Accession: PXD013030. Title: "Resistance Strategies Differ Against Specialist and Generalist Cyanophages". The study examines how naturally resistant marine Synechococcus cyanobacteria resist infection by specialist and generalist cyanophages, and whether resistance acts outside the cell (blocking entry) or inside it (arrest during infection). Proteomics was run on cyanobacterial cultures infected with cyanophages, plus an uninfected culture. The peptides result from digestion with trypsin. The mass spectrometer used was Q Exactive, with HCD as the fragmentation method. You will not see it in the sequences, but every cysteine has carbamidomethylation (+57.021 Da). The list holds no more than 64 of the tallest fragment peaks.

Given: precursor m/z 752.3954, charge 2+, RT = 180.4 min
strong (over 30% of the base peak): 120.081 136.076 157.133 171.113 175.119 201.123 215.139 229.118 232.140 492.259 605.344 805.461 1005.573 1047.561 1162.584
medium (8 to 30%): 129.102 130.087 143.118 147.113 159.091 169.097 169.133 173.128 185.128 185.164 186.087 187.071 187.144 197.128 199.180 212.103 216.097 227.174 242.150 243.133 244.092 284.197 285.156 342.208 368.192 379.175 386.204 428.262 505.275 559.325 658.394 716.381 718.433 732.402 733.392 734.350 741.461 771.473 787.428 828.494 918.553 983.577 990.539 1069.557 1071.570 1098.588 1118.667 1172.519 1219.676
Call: DLLDGGQSLLLM(ox)GR, probability 99%
Formula: C63H110N18O22S | Mass error: -0.0 ppm | Explained intensity: 38% | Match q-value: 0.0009 | Observed mass: 1502.776 Da | Order taken from the database: D1-L2, G6-Q7
Peak labels:
y1 175.119
y2 232.140
y3 379.175
y4 492.259
y5 605.344
y6 718.433
y7 805.461
y9 990.539
y10 1047.561
y11 1162.584
b2 229.118
y4-CH4SO 428.262
y7-CH4SO 741.461
y11-CH4SO 1098.588
a2 201.123
int(GQSL) 386.204